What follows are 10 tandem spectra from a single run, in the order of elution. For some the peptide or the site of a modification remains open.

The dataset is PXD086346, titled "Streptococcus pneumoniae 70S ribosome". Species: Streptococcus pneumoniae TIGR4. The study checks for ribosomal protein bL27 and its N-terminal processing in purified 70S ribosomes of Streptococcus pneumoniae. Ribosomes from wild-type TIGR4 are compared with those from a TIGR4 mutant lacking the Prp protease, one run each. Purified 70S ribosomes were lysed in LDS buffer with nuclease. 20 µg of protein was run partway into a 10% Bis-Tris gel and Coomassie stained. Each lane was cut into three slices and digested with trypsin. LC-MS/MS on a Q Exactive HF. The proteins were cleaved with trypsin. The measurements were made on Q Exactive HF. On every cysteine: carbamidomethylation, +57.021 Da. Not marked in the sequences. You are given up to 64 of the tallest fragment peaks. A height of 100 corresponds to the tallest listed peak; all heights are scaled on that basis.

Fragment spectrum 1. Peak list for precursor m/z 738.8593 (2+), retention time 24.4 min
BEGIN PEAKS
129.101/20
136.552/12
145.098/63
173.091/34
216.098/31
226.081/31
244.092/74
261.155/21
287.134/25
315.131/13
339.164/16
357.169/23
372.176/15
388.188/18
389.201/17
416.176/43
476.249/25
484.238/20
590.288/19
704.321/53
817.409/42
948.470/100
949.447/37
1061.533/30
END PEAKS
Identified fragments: 948.470 = y8, 244.092 = internal NE, 145.098 = a2, 704.321 = y6, 416.176 = b4, 817.409 = y7, 173.091 = b2, 216.098 = internal SQ, 226.081 = internal NE-H2O, 1061.533 = y9, 476.249 = y4, 287.134 = b3, 261.155 = y2, 129.101 = y1-H2O, 590.288 = y5, 315.131 = internal ANE
Peptide call: TANEIMLNNSQNK - 99%
Elemental formula: C59H101N19O23S
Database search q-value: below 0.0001
Species: Streptococcus pneumoniae

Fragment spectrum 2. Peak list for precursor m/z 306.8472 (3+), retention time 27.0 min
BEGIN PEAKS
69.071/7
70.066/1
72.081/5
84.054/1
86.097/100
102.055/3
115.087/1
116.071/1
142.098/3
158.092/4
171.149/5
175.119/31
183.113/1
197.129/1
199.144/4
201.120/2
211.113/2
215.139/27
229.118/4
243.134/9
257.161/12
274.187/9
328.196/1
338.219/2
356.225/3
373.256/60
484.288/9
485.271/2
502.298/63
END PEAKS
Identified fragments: 175.119 = y1, 257.161 = y2-NH3, 274.187 = y2, 72.081 = immonium V, 158.092 = y1-NH3
Peptide call: RQAAAFVR - 90%
Elemental formula: C40H67N15O10
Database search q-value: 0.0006
Species: Streptococcus pneumoniae

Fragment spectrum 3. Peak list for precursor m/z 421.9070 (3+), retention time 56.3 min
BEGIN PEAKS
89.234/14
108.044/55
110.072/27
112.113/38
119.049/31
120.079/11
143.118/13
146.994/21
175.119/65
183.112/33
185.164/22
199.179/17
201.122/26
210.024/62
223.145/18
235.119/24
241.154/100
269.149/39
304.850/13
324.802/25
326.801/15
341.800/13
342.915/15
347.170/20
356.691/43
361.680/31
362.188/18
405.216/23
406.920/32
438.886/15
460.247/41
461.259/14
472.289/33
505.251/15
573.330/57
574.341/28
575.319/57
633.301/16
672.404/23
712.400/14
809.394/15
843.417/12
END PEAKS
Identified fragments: 175.119 = y1, 575.319 = y5, 356.691 = y6 2+, 110.072 = immonium H, 201.122 = a2, 405.216 = y3
Peptide call: EVLLPHGLTER - 90%
Elemental formula: C56H94N16O17
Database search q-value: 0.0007
Species: Streptococcus pneumoniae

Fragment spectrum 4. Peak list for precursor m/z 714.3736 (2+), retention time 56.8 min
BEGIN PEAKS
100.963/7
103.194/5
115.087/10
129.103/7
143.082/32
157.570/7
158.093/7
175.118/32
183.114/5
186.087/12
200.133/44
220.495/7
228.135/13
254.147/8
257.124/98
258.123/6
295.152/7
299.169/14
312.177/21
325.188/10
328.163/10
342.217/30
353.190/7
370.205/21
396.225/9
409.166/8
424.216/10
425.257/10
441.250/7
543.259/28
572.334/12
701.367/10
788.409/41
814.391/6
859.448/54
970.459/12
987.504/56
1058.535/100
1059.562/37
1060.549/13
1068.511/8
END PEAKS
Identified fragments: 1058.535 = y9, 257.124 = b3, 987.504 = y8, 859.448 = y7, 788.409 = y6, 143.082 = b2, 175.118 = y1, 312.177 = y2, 370.205 = b4, 299.169 = internal ANI, 228.135 = internal NI, 572.334 = y4, 186.087 = internal AN, 970.459 = y8-NH3, 115.087 = a2, 424.216 = b5-NH3, 701.367 = y5, 425.257 = y3, 295.152 = y2-NH3, 441.250 = b5, 158.093 = y1-NH3
Peptide call: AANIAQASEFIHR - 99%
Elemental formula: C62H98N20O19
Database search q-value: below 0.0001
Species: Streptococcus pneumoniae

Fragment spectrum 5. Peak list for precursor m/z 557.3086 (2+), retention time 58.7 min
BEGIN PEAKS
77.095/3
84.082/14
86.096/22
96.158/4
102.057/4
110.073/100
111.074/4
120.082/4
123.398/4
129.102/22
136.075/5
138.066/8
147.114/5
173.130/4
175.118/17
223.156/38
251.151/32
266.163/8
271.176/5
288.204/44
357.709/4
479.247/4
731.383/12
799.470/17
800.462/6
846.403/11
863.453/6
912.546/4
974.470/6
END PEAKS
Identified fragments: 110.073 = immonium H, 288.204 = y2, 223.156 = a2, 251.151 = b2, 86.096 = immonium L/I, 175.118 = y1, 799.470 = y7-CH4SO, 863.453 = y7, 271.176 = y2-NH3, 912.546 = y8-CH4SO, 111.074 = immonium H M+1
Peptide call: HLSLIM[Oxidation]DIR - 90%
Elemental formula: C48H84N14O14S
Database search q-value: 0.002
Species: Streptococcus pneumoniae

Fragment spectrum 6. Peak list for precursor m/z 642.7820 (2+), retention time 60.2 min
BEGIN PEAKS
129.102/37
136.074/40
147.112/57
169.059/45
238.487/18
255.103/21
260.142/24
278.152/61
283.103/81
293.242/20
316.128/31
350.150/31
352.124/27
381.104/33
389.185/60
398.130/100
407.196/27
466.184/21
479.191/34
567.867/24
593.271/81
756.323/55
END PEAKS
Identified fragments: 398.130 = b4-H2O, 593.271 = y4, 283.103 = b3-H2O, 278.152 = y2, 389.185 = y3-H2O, 147.112 = y1, 756.323 = y5, 169.059 = b2-H2O, 136.074 = immonium Y, 129.102 = y1-H2O, 479.191 = internal YWE, 316.128 = internal WE, 350.150 = internal YW, 407.196 = y3, 260.142 = y2-H2O
Peptide call: EGNDLYWEMK - 99%
Elemental formula: C57H81N13O19S
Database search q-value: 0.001
Species: Streptococcus pneumoniae

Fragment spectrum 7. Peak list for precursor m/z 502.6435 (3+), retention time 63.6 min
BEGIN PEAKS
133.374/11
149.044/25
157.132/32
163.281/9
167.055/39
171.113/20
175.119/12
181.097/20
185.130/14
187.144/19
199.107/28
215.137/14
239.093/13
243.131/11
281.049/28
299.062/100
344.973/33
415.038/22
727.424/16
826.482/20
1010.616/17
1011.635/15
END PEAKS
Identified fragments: 157.132 = a2, 826.482 = y8, 1010.616 = y10, 727.424 = y7, 185.130 = b2
Peptide call: ALPTIAIVGRPNVGK - 90%
Elemental formula: C68H120N20O18
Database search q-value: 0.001
Species: Streptococcus pneumoniae

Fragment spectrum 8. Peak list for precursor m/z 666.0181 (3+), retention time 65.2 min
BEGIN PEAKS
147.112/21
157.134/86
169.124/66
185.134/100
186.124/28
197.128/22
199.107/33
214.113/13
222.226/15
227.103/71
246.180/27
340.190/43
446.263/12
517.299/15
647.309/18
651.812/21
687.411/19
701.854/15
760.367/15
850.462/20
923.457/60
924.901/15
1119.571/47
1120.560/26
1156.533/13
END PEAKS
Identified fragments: 157.134 = a2, 246.180 = y2, 147.112 = y1, 651.812 = y12 2+, 850.462 = y8, 687.411 = y7, 517.299 = y5, 446.263 = y4
Peptide call: ALAPEIVGEEHYAVAAEVK - 90%
Elemental formula: C90H142N22O29
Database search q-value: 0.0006
Species: Streptococcus pneumoniae

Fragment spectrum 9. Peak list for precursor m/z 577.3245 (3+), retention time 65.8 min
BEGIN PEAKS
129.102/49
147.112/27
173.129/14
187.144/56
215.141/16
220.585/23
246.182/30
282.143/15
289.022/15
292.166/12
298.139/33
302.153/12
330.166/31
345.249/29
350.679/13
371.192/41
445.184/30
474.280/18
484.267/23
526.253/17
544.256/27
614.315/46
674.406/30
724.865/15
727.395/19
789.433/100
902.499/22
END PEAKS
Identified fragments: 789.433 = y7, 129.102 = y1-H2O, 614.315 = b6, 371.192 = internal PTTA, 330.166 = internal TID, 674.406 = y6, 246.182 = y2, 345.249 = y3, 147.112 = y1, 727.395 = b7, 526.253 = b5-NH3, 173.129 = y3 2+
Peptide call: DKPTTAITIDSIEVVK - 90%
Elemental formula: C76H132N18O27
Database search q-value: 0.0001
Species: Streptococcus pneumoniae

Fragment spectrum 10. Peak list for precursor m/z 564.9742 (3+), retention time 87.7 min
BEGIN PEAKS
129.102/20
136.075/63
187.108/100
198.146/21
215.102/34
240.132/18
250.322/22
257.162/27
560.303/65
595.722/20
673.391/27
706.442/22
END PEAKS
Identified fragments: 187.108 = a2, 560.303 = y5, 136.075 = immonium Y, 215.102 = b2, 673.391 = y6, 257.162 = y2-H2O, 129.102 = y1-H2O
Peptide call: DVLSVETYLLGEVQK - 60%